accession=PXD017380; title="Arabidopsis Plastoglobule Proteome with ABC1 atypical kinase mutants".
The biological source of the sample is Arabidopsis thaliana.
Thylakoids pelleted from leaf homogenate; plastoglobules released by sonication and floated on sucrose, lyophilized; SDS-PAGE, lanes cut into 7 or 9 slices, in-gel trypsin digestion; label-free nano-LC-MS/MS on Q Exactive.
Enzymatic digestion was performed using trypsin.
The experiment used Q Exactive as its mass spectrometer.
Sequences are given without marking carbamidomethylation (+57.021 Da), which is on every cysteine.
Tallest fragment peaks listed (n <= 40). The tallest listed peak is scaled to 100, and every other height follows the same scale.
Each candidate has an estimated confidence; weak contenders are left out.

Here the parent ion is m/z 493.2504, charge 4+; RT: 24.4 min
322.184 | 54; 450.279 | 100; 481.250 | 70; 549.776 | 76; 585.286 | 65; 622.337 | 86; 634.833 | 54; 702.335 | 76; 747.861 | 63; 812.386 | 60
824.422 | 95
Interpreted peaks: 450.279 (y3 +FRK) | 622.337 (y5 +GD) | 824.422 (y7 +TT) | 481.250 (y8++ +H) | 549.776 (y9++ +H) | 585.286 (y10++ +A) | 634.833 (y11++ +V) | 702.335 (b6) | 747.861 (y13-H2O++) | 812.386 (y14-H2O++)
Best match: KSLEEDVAHHTTGDFRK, 90%
Chemical formula: C84H132N26O29 | Calculated monoisotopic mass: 1968.9654 Da | Share of listed intensity explained: 93% | Bond coverage: 7 of 16 | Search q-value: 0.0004 | From protein: Annexin D1 (ANN1, Q9SYT0) | Organism: Arabidopsis thaliana | Observed mass: 1968.972 Da